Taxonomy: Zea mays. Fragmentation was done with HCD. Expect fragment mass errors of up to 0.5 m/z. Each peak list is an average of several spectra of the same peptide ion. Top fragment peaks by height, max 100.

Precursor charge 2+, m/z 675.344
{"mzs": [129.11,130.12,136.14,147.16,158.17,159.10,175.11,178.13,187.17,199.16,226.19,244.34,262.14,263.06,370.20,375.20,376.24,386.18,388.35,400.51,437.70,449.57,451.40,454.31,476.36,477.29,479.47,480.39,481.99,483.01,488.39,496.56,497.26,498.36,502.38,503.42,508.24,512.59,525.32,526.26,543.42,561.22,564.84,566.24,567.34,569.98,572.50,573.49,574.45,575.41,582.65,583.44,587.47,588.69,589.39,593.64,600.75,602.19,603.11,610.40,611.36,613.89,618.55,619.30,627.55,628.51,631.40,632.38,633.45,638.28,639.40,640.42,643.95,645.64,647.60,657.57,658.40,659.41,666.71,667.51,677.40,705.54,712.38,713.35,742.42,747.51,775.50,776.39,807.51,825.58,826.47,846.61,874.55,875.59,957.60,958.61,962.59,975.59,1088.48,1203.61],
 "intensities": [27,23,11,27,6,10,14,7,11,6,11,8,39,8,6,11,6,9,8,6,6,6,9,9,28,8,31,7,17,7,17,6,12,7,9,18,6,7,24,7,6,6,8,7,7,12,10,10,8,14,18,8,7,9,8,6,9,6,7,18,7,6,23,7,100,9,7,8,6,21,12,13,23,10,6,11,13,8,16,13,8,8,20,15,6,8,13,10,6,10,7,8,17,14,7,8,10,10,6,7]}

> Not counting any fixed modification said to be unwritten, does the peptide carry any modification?
No.

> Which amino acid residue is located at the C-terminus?
The residue is lysine (K).

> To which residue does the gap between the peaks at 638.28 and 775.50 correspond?
Difference 137.22, in line with histidine (H) (residue mass 137.06).

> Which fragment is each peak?
147.16,y1 +K
262.14,y2 +D
375.20,y3 +I
476.36,y4 +T
575.41,y5 +V
712.38,y6 +H
825.58,y7 +L
962.59,y8 +H
481.99,y8 2+
582.65,y10 2+ +NS
187.17,b2 +AD
388.35,b4 +NS
525.32,b5 +H
638.28,b6 +L
775.50,b7 +H
874.55,b8 +V
975.59,b9 +T
1088.48,b10 +I
1203.61,b11 +D
129.11,y1-H2O
244.34,y2-H2O
807.51,y7-H2O
370.20,b4-H2O
508.24,b5-NH3
957.60,b9-H2O
958.61,b9-NH3
479.47,b9-H2O 2+
159.10,a2
497.26,a5
666.71,parent-H2O 2+
477.29,y4 iso1
526.26,b5 iso1
639.40,b6 iso1

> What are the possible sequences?
1) ADNSHLHVTIDK [99%]